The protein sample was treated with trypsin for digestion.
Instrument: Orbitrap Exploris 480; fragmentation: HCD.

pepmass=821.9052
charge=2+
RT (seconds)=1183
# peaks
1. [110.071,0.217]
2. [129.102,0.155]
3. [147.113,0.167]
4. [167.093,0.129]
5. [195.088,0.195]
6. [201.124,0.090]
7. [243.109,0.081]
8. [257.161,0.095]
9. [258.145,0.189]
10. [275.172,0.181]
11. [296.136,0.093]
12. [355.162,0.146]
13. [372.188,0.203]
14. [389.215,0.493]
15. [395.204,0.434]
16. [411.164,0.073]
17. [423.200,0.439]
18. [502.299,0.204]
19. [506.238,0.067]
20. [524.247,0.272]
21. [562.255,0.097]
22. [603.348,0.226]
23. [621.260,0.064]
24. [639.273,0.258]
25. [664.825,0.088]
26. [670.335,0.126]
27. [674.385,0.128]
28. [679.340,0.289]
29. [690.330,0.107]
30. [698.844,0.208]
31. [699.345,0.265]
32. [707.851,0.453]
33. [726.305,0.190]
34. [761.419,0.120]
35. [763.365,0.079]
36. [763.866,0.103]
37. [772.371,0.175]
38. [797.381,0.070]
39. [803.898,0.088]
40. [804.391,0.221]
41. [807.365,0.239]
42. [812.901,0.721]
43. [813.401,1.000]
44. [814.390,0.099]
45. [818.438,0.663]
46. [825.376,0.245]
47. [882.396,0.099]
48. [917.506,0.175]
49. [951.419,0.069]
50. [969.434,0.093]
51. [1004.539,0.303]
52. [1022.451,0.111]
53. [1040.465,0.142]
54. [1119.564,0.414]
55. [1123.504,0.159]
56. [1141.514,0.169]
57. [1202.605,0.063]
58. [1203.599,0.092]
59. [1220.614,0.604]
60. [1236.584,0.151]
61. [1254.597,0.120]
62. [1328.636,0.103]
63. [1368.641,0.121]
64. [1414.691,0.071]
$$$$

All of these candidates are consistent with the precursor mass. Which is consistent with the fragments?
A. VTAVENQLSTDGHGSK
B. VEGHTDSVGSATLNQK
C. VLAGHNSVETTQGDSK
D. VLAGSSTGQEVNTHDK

B; VEGHTDSVGSATLNQK. b and y ions that find a matching peak: 3 for A, 27 for B, 3 for C and 2 for D.

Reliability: very strong
Peak labels:
y1: 147.113
y2: 275.172
y3: 389.215
y4: 502.299
y5: 603.348
y6: 674.385
y7: 761.419
y8: 818.438
y9: 917.506
y10: 1004.539
y11: 1119.564
y12: 1220.614
y13²⁺: 679.340
y14: 1414.691
y14²⁺: 707.851
y15²⁺: 772.371
b4: 423.200
b5: 524.247
b6: 639.273
b7: 726.305
b8: 825.376
b9: 882.396
b10: 969.434
b11: 1040.465
b12: 1141.514
b13: 1254.597
b14: 1368.641
y1-H2O: 129.102
y2-H2O: 257.161
y3-NH3: 372.188
y12-H2O: 1202.605
y13-H2O²⁺: 670.335
y14-H2O²⁺: 698.844
y15-H2O²⁺: 763.365
y15-NH3²⁺: 763.866
b5-H2O: 506.238
b6-H2O: 621.260
b8-H2O: 807.365
b10-H2O: 951.419
b11-H2O: 1022.451
b12-H2O: 1123.504
b12-H2O²⁺: 562.255
b13-H2O: 1236.584
a2: 201.124
a3: 258.145
a4: 395.204
a8: 797.381
p-H2O²⁺: 812.901
internal GH-CO: 167.093
internal GH: 195.088
internal NQ: 243.109
internal GHT: 296.136
internal GHTD: 411.164
Imm-H: 110.071
y14-H2O²⁺+i: 699.345
p-H2O²⁺+i: 813.401
y12-H2O+i: 1203.599